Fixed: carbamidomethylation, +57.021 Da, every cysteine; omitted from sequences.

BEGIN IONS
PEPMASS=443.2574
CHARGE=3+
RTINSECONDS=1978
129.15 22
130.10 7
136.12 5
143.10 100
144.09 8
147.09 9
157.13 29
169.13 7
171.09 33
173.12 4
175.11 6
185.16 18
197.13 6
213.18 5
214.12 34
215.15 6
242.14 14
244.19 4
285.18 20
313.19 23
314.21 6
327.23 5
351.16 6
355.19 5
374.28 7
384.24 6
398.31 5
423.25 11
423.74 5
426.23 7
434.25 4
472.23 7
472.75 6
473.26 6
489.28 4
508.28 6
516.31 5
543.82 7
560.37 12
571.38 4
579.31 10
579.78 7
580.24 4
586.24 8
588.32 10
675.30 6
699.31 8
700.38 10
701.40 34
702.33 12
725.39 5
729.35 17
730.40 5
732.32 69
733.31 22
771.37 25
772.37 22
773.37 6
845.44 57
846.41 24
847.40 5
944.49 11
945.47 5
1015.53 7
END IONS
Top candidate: AVAAAVLGDAN[Deamidated]KVK
Match probability: 0.98
Alternatives: none close
Mods: deamidation on N11
Elemental formula: C58H102N16O19
Mass error: -0.3 ppm
Matched intensity: 65%
Precursor neutral mass: 1326.750 Da
Order taken from the database: A1-V2, K12-V13
Matched peaks: y1 (147.09); y3 (374.28); y4 (489.28); y5 (560.37); y6 (675.30); y7 (732.32); y8 (845.44); y8²⁺ (423.25); y9 (944.49); y9²⁺ (472.75); y10 (1015.53); y10²⁺ (508.28); y11²⁺ (543.82); y12²⁺ (579.31); b2 (171.09); b3 (242.14); b4 (313.19); b4²⁺ (157.13); b5 (384.24); b8²⁺ (327.23); y1-H2O (129.15); y4-NH3 (472.23); a2 (143.10); a3 (214.12); a4 (285.18); y7 13C (733.31); y8 13C (846.41); y9 13C (945.47)

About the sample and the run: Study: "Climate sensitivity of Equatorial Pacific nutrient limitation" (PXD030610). The sample: organism: marine plankton community; material: filtered near-surface seawater particles. Protein cleavage by trypsin. Instrument | Orbitrap Fusion. Low-resolution MS/MS; allow 0.5 m/z on fragment masses.